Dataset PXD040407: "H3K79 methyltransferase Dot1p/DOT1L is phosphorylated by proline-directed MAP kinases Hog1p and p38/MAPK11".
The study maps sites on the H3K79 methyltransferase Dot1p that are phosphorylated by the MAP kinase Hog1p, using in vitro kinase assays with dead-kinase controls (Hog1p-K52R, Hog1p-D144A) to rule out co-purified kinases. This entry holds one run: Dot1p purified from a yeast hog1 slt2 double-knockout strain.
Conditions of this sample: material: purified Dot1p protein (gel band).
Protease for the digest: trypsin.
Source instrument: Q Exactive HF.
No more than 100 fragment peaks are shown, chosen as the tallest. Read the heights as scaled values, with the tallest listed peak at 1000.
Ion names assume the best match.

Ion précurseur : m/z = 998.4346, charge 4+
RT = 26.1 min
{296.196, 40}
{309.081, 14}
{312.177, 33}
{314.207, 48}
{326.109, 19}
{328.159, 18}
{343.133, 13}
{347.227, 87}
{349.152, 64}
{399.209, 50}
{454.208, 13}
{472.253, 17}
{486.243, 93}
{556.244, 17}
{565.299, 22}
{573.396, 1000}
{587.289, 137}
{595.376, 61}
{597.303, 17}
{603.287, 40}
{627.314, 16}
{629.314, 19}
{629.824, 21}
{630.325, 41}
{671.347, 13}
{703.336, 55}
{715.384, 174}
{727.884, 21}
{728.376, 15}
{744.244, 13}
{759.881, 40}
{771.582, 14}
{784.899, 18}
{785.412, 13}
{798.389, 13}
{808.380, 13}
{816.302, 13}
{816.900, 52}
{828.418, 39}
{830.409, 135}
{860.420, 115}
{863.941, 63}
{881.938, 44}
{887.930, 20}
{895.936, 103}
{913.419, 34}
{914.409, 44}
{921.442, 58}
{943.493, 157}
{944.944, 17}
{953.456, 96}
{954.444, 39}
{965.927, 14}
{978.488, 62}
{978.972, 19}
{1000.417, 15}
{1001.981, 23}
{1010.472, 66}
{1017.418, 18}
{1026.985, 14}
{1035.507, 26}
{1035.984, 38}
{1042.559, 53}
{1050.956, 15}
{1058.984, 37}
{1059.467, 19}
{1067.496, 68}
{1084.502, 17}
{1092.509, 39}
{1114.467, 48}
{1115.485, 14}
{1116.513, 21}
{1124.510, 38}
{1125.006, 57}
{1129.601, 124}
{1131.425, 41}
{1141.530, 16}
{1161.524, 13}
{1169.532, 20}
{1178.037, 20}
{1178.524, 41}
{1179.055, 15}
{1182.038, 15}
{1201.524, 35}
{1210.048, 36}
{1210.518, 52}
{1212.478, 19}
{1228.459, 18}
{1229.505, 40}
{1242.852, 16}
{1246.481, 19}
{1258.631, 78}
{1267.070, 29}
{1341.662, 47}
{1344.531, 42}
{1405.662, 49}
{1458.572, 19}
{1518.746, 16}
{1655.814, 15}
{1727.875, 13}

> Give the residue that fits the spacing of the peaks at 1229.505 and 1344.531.
The residue mass of aspartate (D) is 115.027, which matches the gap of 115.026.

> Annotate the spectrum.
mz,ion
312.177,y2+
328.159,b3+
343.133,int(NNN)
399.209,y3+
472.253,y8++
486.243,y4+
556.244,b5+
565.299,y10++
587.289,y5+
629.824,y11++
703.336,y12++
715.384,y6+
727.884,y13-CH4SO++
759.881,y13++
784.899,y14-CH4SO++
798.389,b7+
808.380,y14-NH3++
816.900,y14++
828.418,y15-CH4SO++
830.409,y7+
860.420,y15++
863.941,y16-CH4SO++
895.936,y16++
913.419,b8+
943.493,y8+
944.944,y17-NH3++
953.456,y17++
1010.472,y18++
1042.559,y9+
1058.984,y19-NH3++
1067.496,y19++
1092.509,y20-CH4SO++
1114.467,b10+
1124.510,y20++
1125.006,y20++ 13C
1129.601,y10+
1201.524,y22-NH3++
1210.048,y22++
1212.478,b11-NH3+
1228.459,b23-NH3++
1229.505,b11+
1258.631,y11+
1267.070,y23++
1344.531,b12+
1405.662,y12+
1458.572,b13+
1518.746,y13+

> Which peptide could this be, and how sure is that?
  NVNNNKNDSNDDNNGNNNNDASNLM(ox)ESVLDKTSSHR [firm]

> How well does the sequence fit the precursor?
Theoretical m/z 998.4329; mass error +1.7 ppm.